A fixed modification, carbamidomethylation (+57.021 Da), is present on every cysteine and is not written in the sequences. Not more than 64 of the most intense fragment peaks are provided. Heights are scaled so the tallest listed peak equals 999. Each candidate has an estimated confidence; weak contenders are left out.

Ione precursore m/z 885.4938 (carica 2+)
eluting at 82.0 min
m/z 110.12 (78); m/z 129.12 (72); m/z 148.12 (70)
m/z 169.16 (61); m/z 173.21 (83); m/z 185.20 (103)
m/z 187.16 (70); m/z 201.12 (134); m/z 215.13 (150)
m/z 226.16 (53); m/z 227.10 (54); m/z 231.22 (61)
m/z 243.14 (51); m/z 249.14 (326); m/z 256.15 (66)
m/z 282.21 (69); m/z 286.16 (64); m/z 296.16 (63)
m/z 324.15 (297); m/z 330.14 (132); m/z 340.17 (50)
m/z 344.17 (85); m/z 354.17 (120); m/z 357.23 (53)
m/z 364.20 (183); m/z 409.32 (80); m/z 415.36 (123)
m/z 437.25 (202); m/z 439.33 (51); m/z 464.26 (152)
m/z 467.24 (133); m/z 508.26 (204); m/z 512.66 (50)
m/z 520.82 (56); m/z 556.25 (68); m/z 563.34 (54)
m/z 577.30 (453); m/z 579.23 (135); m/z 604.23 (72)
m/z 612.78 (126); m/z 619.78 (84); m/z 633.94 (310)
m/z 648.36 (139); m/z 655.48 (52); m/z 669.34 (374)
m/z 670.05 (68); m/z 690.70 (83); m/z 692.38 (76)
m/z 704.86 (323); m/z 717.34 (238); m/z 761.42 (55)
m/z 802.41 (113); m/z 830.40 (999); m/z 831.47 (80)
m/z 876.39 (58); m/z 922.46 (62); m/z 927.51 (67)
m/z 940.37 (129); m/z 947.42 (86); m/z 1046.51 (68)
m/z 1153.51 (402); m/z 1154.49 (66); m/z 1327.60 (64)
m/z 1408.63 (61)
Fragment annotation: 110.12 Imm-H; 148.12 y1+; 227.10 b2+; 249.14 y2+; 344.17 y3-H2O+; 364.20 b3+; 464.26 b8++; 577.30 b10++; 633.94 b11++; 669.34 b12++; 704.86 b13++; 717.34 b6+; 761.42 b14++; 802.41 a7+; 830.40 b7+; 831.47 b7+ iso1; 876.39 precursor-H2O++; 922.46 y9-H2O+; 927.51 b8+; 940.37 y9+; 1153.51 b10+; 1154.49 b10+ iso1; 1408.63 b13+
Likeliest peptide: IIHPQQIPPEIAALTE (confidence 0.99)
Elemental formula: C81H132N20O24 | Calculated mass: 1768.9723 Da | Explained intensity: 55% | Backbone bonds with an ion: 11 of 15 | Observed mass: 1768.973 Da

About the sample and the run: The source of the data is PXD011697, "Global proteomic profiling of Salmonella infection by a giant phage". The biological source of the sample is Salmonella phage SPN3US. Recorded for this sample: material: cells; medium: M9CA medium with glucose. The protease here was trypsin. Source instrument: Orbitrap Fusion Lumos. Fragments were measured at unit resolution, so match them within 0.5 m/z.